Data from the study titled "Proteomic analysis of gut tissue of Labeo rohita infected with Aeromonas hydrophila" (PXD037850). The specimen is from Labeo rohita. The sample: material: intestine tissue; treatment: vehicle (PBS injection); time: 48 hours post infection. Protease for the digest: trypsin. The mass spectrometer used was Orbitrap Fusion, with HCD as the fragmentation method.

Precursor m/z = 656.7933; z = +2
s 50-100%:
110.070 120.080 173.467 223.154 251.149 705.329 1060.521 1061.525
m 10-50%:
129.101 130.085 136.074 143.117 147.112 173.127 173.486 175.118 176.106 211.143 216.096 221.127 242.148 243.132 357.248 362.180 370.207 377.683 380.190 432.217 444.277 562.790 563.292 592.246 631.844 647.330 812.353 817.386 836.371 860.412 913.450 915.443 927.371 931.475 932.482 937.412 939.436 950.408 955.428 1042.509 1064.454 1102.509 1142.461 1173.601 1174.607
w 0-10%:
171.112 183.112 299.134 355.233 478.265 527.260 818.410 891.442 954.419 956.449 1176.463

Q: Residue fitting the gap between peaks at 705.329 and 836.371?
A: A difference of 131.042 is observed; it matches methionine (M), residue mass 131.040.

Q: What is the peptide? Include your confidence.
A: FTNNMLC[Carbamidomethyl]AADR [near certain, 99%]

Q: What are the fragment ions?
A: 175.118 = y1 +R, 432.217 = y4 +AAD, 592.246 = y5 +C[Carbamidomethyl], 705.329 = y6 +L, 836.371 = y7 +M, 950.408 = y8 +N, 1064.454 = y9 +N, 221.127 = a2, 120.080 = imm(F)
Probably mixed in: HLEFEPNSPLK (2+), giving 147.112 = y1, 251.149 = b2, 357.248 = y3, 380.190 = b3, 444.277 = y4, 527.260 = b4, 931.475 = y8, 954.419 = b8, 1060.521 = y9, 1173.601 = y10